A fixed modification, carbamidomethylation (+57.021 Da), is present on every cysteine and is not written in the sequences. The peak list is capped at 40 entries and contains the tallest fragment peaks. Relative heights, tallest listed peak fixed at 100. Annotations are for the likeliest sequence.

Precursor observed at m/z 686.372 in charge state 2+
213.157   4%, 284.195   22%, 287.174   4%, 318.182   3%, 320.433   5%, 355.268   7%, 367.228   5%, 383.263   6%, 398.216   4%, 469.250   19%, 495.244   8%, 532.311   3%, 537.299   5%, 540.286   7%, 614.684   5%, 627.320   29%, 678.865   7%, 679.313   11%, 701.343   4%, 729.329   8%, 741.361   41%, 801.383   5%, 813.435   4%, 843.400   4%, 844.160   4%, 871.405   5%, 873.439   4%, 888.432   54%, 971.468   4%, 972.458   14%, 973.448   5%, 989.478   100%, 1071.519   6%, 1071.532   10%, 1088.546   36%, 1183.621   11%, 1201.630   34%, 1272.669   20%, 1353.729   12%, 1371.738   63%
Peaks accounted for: 398.216 y3 +HNK; 469.250 y4 +A; 540.286 y5 +A; 627.320 y6 +S; 741.361 y7 +N; 888.432 y8 +F; 989.478 y9 +T; 495.244 y9(2+); 1088.546 y10 +V; 1201.630 y11 +L; 1272.669 y12 +A; 284.195 b3 +VAL; 383.263 b4 +V; 871.405 y8-17; 971.468 y9-18; 972.458 y9-17; 1071.519 y10-17; 1183.621 y11-18; 355.268 a4; 1371.738 precursor; 213.157 int. LV
Best match: VALVTFNSAAHNK (very high, 99%)
Modified residues: none | Molecular formula: C61H98N18O18 | Bonds covered: 10 of 12 | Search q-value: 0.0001 | Source protein: Cullin-associated NEDD8-dissociated protein 1 (Cand1, Q6ZQ38) | Position in protein: 1025-1037 | Species: Mus musculus | Neutral mass: 1370.729 Da | Stretches of unproven order: H11-K13

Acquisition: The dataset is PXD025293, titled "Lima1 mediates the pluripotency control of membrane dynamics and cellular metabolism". The sample derives from Mus musculus. The sample: treatment: proximity-dependent biotinylation of Lima1 interactors; extract: anti-biotin antibody enrichment of biotinylated peptides. The digesting enzyme was trypsin. Instrument: timsTOF Pro. Charge deconvolution was applied to those fragments whose charge was readable.